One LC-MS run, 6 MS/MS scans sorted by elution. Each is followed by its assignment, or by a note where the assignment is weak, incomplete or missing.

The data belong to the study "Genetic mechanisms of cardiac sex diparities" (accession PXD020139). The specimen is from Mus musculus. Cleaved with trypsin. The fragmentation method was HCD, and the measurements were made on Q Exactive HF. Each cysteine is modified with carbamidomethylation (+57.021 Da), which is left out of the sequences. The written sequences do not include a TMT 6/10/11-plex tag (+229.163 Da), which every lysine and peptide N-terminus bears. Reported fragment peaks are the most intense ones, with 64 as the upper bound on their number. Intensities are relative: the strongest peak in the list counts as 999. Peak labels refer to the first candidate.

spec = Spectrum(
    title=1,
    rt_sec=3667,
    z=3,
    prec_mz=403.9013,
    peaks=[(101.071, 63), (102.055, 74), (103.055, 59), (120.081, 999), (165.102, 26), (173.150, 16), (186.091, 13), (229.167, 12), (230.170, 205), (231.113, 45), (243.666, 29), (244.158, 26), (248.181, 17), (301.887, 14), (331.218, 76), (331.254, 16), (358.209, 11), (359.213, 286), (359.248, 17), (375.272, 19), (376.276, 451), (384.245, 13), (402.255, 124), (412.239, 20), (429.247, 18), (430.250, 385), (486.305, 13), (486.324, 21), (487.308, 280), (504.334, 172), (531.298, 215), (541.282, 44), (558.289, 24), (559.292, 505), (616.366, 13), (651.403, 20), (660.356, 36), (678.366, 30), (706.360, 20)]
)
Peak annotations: none made
Rank 1: not identified

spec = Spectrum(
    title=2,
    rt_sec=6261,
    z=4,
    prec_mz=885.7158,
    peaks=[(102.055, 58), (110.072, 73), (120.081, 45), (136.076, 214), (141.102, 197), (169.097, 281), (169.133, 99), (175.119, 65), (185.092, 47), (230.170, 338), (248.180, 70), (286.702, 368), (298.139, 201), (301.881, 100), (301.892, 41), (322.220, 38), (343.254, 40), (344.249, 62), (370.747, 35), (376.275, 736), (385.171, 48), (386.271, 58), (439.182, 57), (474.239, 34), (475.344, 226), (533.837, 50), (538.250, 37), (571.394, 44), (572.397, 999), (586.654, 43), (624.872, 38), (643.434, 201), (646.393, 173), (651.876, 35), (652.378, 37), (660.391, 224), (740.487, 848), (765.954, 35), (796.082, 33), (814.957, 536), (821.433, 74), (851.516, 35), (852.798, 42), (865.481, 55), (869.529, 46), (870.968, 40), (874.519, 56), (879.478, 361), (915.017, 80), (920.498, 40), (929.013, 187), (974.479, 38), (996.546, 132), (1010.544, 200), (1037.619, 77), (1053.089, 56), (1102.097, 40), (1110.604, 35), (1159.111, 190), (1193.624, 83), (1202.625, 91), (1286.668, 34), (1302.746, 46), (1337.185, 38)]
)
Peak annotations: none made
Rank 1: no reliable match

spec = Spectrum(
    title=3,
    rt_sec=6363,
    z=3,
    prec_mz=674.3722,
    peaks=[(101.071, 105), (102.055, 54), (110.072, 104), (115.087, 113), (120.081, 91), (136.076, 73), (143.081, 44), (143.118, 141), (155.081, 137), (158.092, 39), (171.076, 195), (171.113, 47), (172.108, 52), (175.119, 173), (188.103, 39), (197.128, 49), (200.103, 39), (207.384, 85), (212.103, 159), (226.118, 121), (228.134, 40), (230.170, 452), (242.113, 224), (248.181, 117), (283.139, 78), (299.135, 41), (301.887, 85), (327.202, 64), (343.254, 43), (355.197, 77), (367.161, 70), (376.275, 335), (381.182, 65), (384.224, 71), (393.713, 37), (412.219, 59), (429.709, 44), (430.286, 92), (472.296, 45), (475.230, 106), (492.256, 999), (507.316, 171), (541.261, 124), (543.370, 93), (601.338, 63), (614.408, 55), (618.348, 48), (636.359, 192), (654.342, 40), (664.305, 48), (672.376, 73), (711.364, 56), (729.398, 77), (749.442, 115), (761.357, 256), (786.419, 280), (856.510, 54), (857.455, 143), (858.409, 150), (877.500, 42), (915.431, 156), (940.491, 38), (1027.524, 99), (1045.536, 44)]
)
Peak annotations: none made
Rank 1: no reliable match

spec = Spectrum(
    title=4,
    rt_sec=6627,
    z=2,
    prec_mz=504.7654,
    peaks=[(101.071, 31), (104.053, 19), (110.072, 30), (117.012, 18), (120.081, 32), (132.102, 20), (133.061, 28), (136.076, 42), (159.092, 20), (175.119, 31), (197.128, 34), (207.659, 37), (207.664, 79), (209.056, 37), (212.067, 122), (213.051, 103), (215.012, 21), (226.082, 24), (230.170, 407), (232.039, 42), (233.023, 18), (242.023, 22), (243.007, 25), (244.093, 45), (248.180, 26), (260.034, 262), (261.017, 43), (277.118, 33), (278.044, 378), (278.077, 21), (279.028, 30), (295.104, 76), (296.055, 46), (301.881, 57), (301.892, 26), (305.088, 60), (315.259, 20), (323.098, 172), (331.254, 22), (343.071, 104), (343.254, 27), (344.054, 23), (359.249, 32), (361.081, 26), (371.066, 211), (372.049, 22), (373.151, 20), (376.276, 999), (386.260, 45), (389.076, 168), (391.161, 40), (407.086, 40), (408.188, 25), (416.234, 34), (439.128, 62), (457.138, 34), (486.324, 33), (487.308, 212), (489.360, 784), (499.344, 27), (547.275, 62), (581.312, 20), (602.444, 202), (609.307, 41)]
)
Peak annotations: none made
Rank 1: unidentified

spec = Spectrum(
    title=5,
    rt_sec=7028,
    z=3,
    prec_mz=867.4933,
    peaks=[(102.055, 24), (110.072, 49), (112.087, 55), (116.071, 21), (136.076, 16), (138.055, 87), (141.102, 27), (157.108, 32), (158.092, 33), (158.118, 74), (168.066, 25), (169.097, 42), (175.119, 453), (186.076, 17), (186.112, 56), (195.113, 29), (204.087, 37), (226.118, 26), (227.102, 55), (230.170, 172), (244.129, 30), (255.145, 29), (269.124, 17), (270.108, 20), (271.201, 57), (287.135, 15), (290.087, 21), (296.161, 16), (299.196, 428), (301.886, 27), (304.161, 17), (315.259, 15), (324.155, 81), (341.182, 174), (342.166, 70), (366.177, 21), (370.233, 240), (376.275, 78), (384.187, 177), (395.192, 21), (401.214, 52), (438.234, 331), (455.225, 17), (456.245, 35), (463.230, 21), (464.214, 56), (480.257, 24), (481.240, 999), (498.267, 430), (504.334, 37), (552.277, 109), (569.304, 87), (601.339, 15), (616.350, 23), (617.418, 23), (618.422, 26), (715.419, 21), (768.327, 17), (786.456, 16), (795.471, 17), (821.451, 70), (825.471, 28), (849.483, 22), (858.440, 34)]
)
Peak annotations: none made
Rank 1: not identified

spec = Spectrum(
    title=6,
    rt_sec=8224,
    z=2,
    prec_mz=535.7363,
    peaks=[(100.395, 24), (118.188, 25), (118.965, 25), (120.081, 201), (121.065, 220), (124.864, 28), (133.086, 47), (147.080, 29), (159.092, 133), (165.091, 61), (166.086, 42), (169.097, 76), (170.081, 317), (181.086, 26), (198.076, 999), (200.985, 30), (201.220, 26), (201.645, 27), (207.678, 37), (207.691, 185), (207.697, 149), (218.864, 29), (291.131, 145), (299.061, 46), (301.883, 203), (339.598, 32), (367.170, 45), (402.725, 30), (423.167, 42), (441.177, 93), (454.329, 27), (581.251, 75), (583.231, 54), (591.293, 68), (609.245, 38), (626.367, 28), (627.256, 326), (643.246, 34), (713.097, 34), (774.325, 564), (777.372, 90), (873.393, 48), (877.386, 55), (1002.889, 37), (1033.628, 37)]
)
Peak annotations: none made
Rank 1: none found